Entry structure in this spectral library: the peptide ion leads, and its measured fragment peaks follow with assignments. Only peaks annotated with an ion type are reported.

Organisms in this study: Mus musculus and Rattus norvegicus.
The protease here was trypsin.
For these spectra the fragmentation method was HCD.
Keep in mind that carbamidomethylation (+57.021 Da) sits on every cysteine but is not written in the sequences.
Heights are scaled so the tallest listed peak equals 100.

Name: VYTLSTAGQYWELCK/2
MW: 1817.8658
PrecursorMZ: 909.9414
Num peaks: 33
101.071 14 immonium Q
129.102 37 y1-H2O
130.086 10 y1-NH3
136.075 84 immonium Y
147.112 30 y1
159.091 17 immonium W
187.144 47 internal TL-CO
197.128 10 internal TL-H2O
201.122 12 internal LS
215.138 27 internal TL
235.143 99 a2
243.135 9 internal EL
247.107 22 internal YT-H2O
263.138 100 b2
265.117 19 internal YT
307.144 57 y2
346.175 87 b3-H2O
360.192 11 internal YTL-H2O
364.186 79 b3
378.205 11 internal YTL
420.227 54 y3
459.260 21 b4-H2O
479.193 15 internal YWE
531.257 15 y4-H2O
549.270 42 y4
735.342 43 y5
898.415 45 y6
1083.486 80 y8
1154.524 44 y9
1255.574 39 y10
1342.603 59 y11
1455.697 14 y12
1556.718 11 y13
Confidence: almost certain

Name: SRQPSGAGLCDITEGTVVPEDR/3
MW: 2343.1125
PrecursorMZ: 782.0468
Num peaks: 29
101.071 18 immonium Q
133.043 12 immonium C(cam)
173.128 12 internal TV-CO
175.119 42 y1
201.123 23 internal TV
215.139 13 internal IT
231.097 12 internal TE
276.065 24 internal CD
290.143 15 y2
372.198 17 b3
516.239 100 y4
565.253 20 b11++
615.306 66 y5
672.324 13 b13++
684.343 20 b7
714.377 26 y6
727.841 14 b14-H2O++
741.360 25 b8
765.362 14 b15++
806.870 13 b16-H2O++
815.423 22 y7
826.445 14 a9
854.440 40 b9
872.446 65 y8
1001.481 30 y9
1084.512 13 y10-H2O
1102.526 47 y10
1129.503 45 b11
1242.598 17 b12
Confidence: almost certain

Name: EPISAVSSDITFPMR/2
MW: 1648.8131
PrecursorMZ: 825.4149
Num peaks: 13
102.055 20 a1
120.081 30 immonium F
175.118 49 y1
199.107 20 a2
403.210 33 y3
480.245 23 b5-H2O
746.413 67 y6-H2O
764.414 20 y6
966.468 31 y8
1053.502 100 y9
1152.577 55 y10
1223.583 20 y11
1310.624 48 y12
Confidence: almost certain

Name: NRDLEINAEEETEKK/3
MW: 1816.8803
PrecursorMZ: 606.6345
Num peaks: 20
102.055 33 immonium E
129.102 56 y1-H2O
130.086 18 y1-NH3
136.075 14 b2++
147.112 32 y1
275.208 16 y2
428.221 8 b7++
463.739 9 b8++
499.262 16 b4
505.299 12 y4
628.303 100 b5
634.336 13 y5
741.388 32 b6
745.374 7 y6-H2O
763.376 26 y6
855.428 22 b7
892.421 22 y7
926.463 11 b8
963.457 16 y8
1077.507 11 y9
Confidence: almost certain

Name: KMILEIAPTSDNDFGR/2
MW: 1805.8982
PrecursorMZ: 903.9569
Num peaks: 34
120.081 6 immonium F
175.118 16 y1
199.180 6 internal IL-CO
215.140 5 internal LE-CO
217.135 4 internal MI-CO
227.175 9 internal IL
232.142 4 y2
243.135 8 internal LE
245.132 6 internal MI
260.142 9 b2
355.215 14 b3-H2O
356.220 16 internal ILE
358.214 6 internal MIL
373.226 24 b3
379.208 30 y3
427.254 5 internal LEIA
458.317 5 a4
486.310 14 b4
487.320 5 b4 13C
597.343 6 b5-H2O
608.276 17 y5
615.354 21 b5
700.439 7 a6
728.442 16 b6
729.433 8 b6 13C
799.477 23 b7
895.445 6 p-NH3++
991.412 5 y9-NH3
1008.432 100 y9
1079.472 69 y10
1192.553 38 y11
1321.600 23 y12
1434.677 23 y13
1547.781 8 y14
Confidence: almost certain

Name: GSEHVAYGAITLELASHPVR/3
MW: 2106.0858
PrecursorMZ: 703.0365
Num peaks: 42
102.055 20 immonium E
110.071 51 immonium H
136.075 38 immonium Y
169.134 12 internal PV-CO
175.119 45 y1
187.144 21 internal IT-CO
197.128 16 internal PV
215.139 33 internal IT
243.134 21 internal LE
292.131 12 internal AYG
298.173 8 y5++
344.183 10 internal TLE
371.240 59 y3
383.169 14 a4
390.233 11 y7++
411.160 37 b4
454.753 9 y8++
482.237 27 a5
493.243 9 b10++
508.300 28 y4
510.229 40 b5
534.758 29 b11-H2O++
543.763 26 b11++
581.268 30 b6
595.331 60 y5
666.366 100 y6
744.327 20 b7
779.453 78 y7
799.446 14 y15++
801.342 16 b8
872.388 76 b9
890.477 16 y8-H2O
891.461 12 y8-NH3
908.492 86 y8
957.481 8 a10
985.471 30 b10
986.489 14 b10 13C
1021.580 42 y9
1068.510 24 b11-H2O
1086.521 20 b11
1122.624 42 y10
1328.658 12 b13
Confidence: almost certain